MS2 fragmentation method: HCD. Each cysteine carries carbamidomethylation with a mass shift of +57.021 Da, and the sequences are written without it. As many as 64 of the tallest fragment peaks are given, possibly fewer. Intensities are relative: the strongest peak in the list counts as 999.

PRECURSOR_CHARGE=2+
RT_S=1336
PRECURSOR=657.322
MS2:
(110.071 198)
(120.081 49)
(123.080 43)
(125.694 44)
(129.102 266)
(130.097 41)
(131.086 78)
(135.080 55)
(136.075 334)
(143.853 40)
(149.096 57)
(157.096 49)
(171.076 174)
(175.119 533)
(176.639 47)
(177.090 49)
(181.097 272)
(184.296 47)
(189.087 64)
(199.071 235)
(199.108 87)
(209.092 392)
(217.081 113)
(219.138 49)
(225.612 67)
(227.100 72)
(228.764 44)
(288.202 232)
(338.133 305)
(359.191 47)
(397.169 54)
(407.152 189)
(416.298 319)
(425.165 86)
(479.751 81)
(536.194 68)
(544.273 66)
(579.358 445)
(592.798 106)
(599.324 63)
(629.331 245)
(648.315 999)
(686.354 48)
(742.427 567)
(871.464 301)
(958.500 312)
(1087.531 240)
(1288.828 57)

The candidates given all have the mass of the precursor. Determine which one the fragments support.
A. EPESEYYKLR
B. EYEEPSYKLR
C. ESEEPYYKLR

(A)
The matched b and y ions number 12 for A, 5 for B and 7 for C.

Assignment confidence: almost certain, 99%
Assigned peaks: y1 = 175.12; y2 = 288.20; y3 = 416.30; y4 = 579.36; y5 = 742.43; y6 = 871.46; y7 = 958.50; y7++ = 479.75; y8 = 1087.53; y8++ = 544.27; y9++ = 592.80; b2 = 227.10; b2-H2O = 209.09; b3-H2O = 338.13; b4-H2O = 425.17; a2 = 199.11; parent-H2O++ = 648.32; ES-CO internal = 189.09; ES-H2O internal = 199.07; ES internal = 217.08; imm(Y) = 136.08